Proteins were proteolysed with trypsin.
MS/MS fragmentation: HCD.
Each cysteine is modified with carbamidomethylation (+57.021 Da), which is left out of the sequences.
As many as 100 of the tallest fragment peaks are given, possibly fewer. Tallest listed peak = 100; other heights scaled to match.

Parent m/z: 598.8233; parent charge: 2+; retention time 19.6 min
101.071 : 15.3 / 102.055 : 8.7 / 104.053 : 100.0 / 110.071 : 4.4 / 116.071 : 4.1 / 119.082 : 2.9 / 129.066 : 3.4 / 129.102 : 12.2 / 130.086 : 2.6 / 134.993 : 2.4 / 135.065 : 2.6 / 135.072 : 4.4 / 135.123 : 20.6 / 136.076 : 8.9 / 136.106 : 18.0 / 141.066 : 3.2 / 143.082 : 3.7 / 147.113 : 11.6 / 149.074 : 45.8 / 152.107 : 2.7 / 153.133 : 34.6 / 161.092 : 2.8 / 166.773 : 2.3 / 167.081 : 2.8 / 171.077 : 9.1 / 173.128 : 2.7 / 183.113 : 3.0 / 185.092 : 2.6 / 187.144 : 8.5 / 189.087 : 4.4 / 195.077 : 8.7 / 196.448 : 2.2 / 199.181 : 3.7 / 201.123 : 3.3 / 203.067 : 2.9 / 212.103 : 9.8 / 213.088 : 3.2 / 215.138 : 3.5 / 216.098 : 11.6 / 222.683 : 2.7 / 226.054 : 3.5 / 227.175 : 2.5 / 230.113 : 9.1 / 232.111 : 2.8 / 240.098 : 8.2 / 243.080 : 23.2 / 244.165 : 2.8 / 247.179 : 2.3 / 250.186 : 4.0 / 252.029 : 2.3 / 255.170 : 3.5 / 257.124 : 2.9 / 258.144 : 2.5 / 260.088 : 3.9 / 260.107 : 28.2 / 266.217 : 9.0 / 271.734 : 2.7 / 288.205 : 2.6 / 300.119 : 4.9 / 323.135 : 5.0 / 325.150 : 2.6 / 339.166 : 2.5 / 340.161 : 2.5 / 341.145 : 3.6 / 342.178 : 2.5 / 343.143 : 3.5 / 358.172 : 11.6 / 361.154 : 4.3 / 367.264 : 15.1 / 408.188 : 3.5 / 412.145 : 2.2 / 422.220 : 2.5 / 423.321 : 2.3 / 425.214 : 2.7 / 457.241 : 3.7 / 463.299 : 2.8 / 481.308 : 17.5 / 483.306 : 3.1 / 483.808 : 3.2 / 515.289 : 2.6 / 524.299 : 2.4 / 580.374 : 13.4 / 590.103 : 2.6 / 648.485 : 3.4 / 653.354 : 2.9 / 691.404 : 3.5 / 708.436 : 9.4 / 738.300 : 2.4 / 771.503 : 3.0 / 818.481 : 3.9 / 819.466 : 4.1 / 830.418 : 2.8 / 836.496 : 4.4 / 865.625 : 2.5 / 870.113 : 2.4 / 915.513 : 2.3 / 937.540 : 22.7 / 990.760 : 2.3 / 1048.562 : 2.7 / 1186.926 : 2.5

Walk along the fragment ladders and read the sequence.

For precursor m/z 598.8233 and charge 2+: neutral mass 1195.632 Da.

From the C-terminus, the y series, with water plus one proton (19.018) as its origin:
y1 153.133: +134.115 = K(+6.02)
y2 266.217: +113.084 = L/I
y3 367.264: +101.047 = T
y4 481.308: +114.044 = N
y5 580.374: +99.066 = V
y6 708.436: +128.062 = Q
y7 836.496: +128.060 = Q
y8 937.540: +101.044 = T
From the final y ion to the full peptide (MH+): 259.10 = a gap consistent with C(+57.02) + V, or M + Q

b-ion ladder, read starting at the N-terminus, from a single proton (1.007):
b2 260.107: +259.100 = a gap consistent with C(+57.02) + V, or M + Q
b3 361.154: +101.047 = T

These steps get as far as (259.100 Da)TQQVNTLK(+6.02), leaving the gaps open. L = Leu or Ile.

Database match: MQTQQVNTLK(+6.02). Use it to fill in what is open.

MQ accounts for the 259.100 gap (calc. 259.099).
Total: 1195.633 Da calculated, 1195.632 Da from the precursor.

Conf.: 0.99
Marked peaks: {"104.053": "M immonium", "153.133": "y(1)", "260.107": "b(2)", "243.080": "b(2)-NH3", "937.540": "y(8)", "135.123": "y(1)-H2O", "136.106": "y(1)-NH3", "481.308": "y(4)", "101.071": "Q immonium", "367.264": "y(3)", "580.374": "y(5)", "216.098": "int. NT", "358.172": "int. QTQ", "212.103": "int. QT-H2O", "708.436": "y(6)", "230.113": "int. QT", "266.217": "y(2)", "187.144": "int. TL-CO", "836.496": "y(7)", "361.154": "b(3)", "819.466": "y(7)-NH3", "818.481": "y(7)-H2O", "457.241": "int. TQQV", "343.143": "b(3)-H2O", "691.404": "y(6)-NH3", "215.138": "int. TL", "257.124": "int. QQ", "232.111": "a(2)", "463.299": "y(4)-H2O", "342.178": "int. QVN", "340.161": "int. QTQ-H2O", "524.299": "y(9)-H2O(2+)"}